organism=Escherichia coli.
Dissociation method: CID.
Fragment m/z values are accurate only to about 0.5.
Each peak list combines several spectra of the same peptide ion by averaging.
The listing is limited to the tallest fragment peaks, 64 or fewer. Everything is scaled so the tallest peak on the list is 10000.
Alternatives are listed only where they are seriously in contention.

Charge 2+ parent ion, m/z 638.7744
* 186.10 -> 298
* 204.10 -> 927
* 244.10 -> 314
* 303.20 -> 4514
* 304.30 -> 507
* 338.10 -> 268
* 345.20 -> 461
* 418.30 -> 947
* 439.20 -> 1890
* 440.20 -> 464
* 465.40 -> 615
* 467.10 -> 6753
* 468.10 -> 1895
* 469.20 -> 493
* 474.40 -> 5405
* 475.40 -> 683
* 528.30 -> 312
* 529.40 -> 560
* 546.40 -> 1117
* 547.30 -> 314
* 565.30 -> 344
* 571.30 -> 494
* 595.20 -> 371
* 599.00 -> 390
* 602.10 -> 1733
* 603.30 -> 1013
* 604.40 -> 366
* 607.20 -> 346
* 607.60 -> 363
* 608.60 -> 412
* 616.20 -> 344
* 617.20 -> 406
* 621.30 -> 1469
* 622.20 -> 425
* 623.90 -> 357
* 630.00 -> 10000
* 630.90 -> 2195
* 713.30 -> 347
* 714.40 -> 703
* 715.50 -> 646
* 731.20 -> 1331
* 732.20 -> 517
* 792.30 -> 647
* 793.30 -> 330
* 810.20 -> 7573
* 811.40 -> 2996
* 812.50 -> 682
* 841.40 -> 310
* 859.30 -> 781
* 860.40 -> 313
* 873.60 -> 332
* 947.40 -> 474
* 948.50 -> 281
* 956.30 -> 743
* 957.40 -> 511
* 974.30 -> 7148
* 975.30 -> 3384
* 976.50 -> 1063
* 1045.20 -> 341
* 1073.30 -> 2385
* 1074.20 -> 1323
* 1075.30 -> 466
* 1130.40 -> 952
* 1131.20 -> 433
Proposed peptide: C[Pyro-carbamidomethyl]WHYTQDVGK
Posterior probability: 99%
Monoisotopic mass: 1275.5343 Da
Backbone bonds with an ion: 7 of 9
Species: Escherichia coli
Peak annotations:
y2-H2O+: 186.10
y2+: 204.10
y3+: 303.20
y4+: 418.30
a3+: 439.20
b3+: 467.10
b3+ isotope: 468.10
y8++: 474.40
y5+: 546.40
y5+ isotope: 547.30
a4+: 602.10
precursor-H2O++: 630.00
b5-H2O+: 713.30
b5+: 731.20
b5+ isotope: 732.20
y7-H2O+: 792.30
y7+: 810.20
b6-H2O+: 841.40
b6+: 859.30
b6+ isotope: 860.40
y8+: 947.40
y8+ isotope: 948.50
b7-H2O+: 956.30
b7+: 974.30
b7+ isotope: 975.30
b8+: 1073.30
b8+ isotope: 1074.20
b9+: 1130.40